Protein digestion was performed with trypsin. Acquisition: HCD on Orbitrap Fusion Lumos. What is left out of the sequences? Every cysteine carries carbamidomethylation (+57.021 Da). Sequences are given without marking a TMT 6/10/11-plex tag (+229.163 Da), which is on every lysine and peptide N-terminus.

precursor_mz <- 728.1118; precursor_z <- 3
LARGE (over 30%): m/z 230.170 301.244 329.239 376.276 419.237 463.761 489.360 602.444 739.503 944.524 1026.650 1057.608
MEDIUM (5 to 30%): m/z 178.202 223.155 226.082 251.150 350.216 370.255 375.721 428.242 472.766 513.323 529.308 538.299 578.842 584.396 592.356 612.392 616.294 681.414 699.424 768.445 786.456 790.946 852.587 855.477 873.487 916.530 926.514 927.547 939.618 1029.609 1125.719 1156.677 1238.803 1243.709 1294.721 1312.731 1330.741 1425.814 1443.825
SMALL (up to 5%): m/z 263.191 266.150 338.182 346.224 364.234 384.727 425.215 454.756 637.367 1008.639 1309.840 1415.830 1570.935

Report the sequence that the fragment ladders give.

Taking the precursor at m/z 728.1118 with its charge of 3+, we get a neutral mass of 2181.314 Da.

y fragments, read from the C-terminus, starting with one water and one proton (19.018):
y1 376.276: +357.258 = K(+229.16)
y2 489.360: +113.084 = L/I
y3 602.444: +113.084 = L/I
y4 739.503: +137.059 = H
y5 852.587: +113.084 = L/I
y6 939.618: +87.031 = S
y7 1026.650: +87.032 = S
y8 1125.719: +99.069 = V
y9 1238.803: +113.084 = L/I
y10 1309.840: +71.037 = A
y? 1570.935: +261.095 = a gap consistent with C(+57.02) + T, or F + N, or M(+15.99) + N
From the last y ion to the intact peptide (MH+): 611.39 = an open gap

b ladder as read from the N-terminus, with a proton (1.007) as the base:
b1 329.239: +328.232 = V with the terminal +229.16
b3 513.323: +184.084 = a gap consistent with P + S
b4 612.392: +99.069 = V
b5 699.424: +87.032 = S
b6 786.456: +87.032 = S
b7 873.487: +87.031 = S
b8 944.524: +71.037 = A
b9 1057.608: +113.084 = L/I
b10 1156.677: +99.069 = V
b11 1243.709: +87.032 = S
b12 1330.741: +87.032 = S
b13 1443.825: +113.084 = L/I

What the steps support is V{184.084}VSSSALVSSLHLLK; they leave the rest open. Read L as L or I.

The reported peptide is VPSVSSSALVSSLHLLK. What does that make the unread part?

184.084 Da is PS, whose residues add up to 184.085.
Calculated mass 2181.314 Da; observed 2181.314 Da.

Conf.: very high
Explained peaks: {"489.360": "y2", "602.444": "y3", "944.524": "b8", "739.503": "y4", "230.170": "intact tag", "376.276": "y1", "1057.608": "b9", "1026.650": "y7", "329.239": "b1", "301.244": "a1", "612.392": "b4", "873.487": "b7", "1125.719": "y8", "855.477": "b7-H2O", "1156.677": "b10", "1312.731": "b12-H2O", "370.255": "y4²⁺", "939.618": "y6", "251.150": "int LH", "852.587": "y5", "699.424": "b5", "1425.814": "b13-H2O", "1330.741": "b12", "1243.709": "b11", "223.155": "int LH-CO", "513.323": "b3", "1443.825": "b13", "926.514": "b8-H2O", "786.456": "b6", "768.445": "b6-H2O", "916.530": "a8", "1238.803": "y9", "927.547": "y16²⁺", "790.946": "b14²⁺", "1029.609": "a9", "584.396": "a4", "681.414": "b5-H2O", "1309.840": "y10", "425.215": "int SSLH", "1570.935": "y13", "1008.639": "y7-H2O", "364.234": "int LHL", "338.182": "int SLH", "1415.830": "a13"}